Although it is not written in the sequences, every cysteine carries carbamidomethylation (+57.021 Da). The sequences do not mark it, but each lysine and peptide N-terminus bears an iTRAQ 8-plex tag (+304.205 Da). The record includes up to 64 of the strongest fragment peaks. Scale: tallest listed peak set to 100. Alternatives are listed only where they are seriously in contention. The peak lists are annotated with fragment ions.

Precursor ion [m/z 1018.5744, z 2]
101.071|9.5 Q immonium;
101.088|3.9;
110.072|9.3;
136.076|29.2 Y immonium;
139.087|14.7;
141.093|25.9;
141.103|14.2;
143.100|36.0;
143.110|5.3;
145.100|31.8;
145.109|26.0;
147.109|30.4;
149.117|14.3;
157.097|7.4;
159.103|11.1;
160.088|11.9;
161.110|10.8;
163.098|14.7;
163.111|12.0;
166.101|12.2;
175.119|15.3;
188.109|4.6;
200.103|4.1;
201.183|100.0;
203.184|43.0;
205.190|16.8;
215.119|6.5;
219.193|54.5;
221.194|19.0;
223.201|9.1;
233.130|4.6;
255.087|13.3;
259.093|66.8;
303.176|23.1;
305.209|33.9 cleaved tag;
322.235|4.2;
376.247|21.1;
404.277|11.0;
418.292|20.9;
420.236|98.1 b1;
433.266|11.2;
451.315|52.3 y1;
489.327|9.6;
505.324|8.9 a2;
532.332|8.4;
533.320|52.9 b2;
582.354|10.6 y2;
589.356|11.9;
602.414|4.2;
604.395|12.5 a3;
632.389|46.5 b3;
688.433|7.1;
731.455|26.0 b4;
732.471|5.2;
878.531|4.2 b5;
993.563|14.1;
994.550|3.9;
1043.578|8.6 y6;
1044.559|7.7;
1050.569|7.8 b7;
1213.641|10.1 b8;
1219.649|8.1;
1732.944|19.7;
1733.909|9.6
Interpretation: DLVVFDGYLQMK (0.90)
Modified residues: only the fixed ones
Elemental formula: C80[13C]14H150N20[15N]2O25S
Calculated mass: 2035.1274 Da
Error: +3.4 ppm
Matched intensity: 33%
Bonds covered: 10 of 11
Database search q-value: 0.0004
Source protein: Circularly permuted ATP-grasp type 2 domain-containing protein (MAE_33590, B0JM96)
Species: Microcystis aeruginosa
Neutral mass: 2035.134 Da
Order not shown by the fragments: L9-Q10

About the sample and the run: Sample species: Microcystis aeruginosa. Conditions of this sample: strain: FACHB-905; material: cells; medium: BG-11 with varied phosphorus; time: 7 days; mixed conditions: phosphorus 5.4 mg/L (2 replicates), 0.054 mg/L (3 replicates), 0 mg/L (3 replicates); fraction: SCX fraction 5. The sample was digested using trypsin. Note that the data were acquired on Q Exactive HF with HCD fragmentation.